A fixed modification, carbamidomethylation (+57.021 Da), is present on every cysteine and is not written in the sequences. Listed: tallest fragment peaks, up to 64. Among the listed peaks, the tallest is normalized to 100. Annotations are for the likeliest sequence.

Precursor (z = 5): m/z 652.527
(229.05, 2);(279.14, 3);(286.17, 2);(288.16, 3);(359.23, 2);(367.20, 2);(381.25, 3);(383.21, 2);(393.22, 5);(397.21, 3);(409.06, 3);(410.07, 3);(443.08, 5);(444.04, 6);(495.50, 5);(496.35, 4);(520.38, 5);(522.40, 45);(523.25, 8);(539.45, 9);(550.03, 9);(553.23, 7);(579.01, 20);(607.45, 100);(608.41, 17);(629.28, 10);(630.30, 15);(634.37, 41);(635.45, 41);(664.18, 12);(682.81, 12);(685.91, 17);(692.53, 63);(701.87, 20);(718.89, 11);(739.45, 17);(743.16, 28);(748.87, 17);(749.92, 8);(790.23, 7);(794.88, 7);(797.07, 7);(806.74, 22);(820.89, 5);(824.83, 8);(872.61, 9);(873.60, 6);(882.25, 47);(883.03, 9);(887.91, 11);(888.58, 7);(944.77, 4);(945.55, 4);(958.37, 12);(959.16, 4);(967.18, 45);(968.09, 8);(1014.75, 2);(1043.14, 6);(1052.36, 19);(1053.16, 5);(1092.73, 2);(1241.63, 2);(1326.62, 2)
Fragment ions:
m/z 359.23: y3
m/z 522.40: y9++
m/z 579.01: y10++
m/z 607.45: y11++
m/z 1326.62: y12
m/z 664.18: y12++
m/z 692.53: y13++
m/z 748.87: y14++
m/z 806.74: y15++
m/z 887.91: y16++
m/z 630.30: y17+++
m/z 397.21: b4
m/z 629.28: b11++
m/z 685.91: b12++
m/z 743.16: b13++
m/z 824.83: b14++
m/z 550.03: b14+++
m/z 882.25: b15++
m/z 967.18: b17++
m/z 682.81: b18+++
m/z 701.87: b19+++
m/z 739.45: b20+++
m/z 1043.14: b19-H2O++
m/z 958.37: b17-H2O++ or b17-NH3++
Best candidate: SHGDLIKDFEDINYDLGIGLGVYDIHSPR (high, 99%)
Mods: none; Intensity explained: 64%; Backbone bonds with an ion: 12 of 28; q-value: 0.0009; Protein match: 5-methyltetrahydropteroyltriglutamate--homocysteine methyltransferase (metE, A6QE38); Position in protein: 658-686; Taxon: Staphylococcus aureus; Measured neutral mass: 3257.599 Da; Residues the ladder does not order: S1-D4, L5-D11, G21-H26, S27-R29

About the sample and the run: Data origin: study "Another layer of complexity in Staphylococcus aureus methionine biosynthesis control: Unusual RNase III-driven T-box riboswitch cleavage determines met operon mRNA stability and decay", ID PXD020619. Biological source: Staphylococcus aureus subsp. aureus str. Newman. Experimental condition: strain: Newman; material: cells; medium: chemically defined medium without methionine; treatment: methionine addition after methionine deprivation; dose: 10 mM methionine. Protease: trypsin. MS2 resolution: low (0.5 m/z tolerance).